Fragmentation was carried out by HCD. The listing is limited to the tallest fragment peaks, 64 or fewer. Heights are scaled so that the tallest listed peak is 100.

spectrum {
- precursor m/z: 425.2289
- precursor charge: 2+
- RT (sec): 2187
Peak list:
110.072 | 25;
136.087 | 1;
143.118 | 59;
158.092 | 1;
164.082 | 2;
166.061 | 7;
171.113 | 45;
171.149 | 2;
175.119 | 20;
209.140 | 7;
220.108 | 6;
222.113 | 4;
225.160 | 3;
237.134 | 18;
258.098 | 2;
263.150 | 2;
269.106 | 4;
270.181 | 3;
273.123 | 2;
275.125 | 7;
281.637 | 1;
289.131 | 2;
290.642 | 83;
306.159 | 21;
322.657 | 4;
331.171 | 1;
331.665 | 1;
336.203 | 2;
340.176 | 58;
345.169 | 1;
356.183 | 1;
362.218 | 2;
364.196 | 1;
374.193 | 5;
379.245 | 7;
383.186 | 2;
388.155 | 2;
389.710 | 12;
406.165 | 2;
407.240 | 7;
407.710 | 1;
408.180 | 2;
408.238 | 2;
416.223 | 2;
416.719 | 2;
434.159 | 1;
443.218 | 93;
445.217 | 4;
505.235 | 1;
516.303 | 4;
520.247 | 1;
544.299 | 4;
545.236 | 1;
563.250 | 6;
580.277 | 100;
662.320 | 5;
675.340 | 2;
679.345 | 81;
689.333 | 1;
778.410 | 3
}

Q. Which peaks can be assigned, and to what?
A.
175.119 → y1 +R
306.159 → y2 +M
443.218 → y3 +H
580.277 → y4 +H
290.642 → y4²⁺
679.345 → y5 +V
340.176 → y5²⁺
778.410 → y6 +V
389.710 → y6²⁺
171.113 → b2 +AV
270.181 → b3 +V
407.240 → b4 +H
544.299 → b5 +H
675.340 → b6 +M
158.092 → y1-NH3
289.131 → y2-NH3
563.250 → y4-NH3
662.320 → y5-NH3
331.665 → y5-NH3²⁺
143.118 → a2
379.245 → a4
516.303 → a5
416.223 → parent-H2O²⁺
416.719 → parent-NH3²⁺
209.140 → int VH-CO
237.134 → int VH
269.106 → int HM
275.125 → int HH
336.203 → int VVH
374.193 → int VHH
406.165 → int HHM
505.235 → int VHHM
110.072 → imm H

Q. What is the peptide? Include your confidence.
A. AVVHHMR
Match confidence: 99%

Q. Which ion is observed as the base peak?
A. The m/z 580.277 peak is y4, meaning the last 4 residues (HHMR), charge 1+.

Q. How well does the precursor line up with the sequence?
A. Referenced to the computed m/z of 425.2292, the error is -0.8 ppm.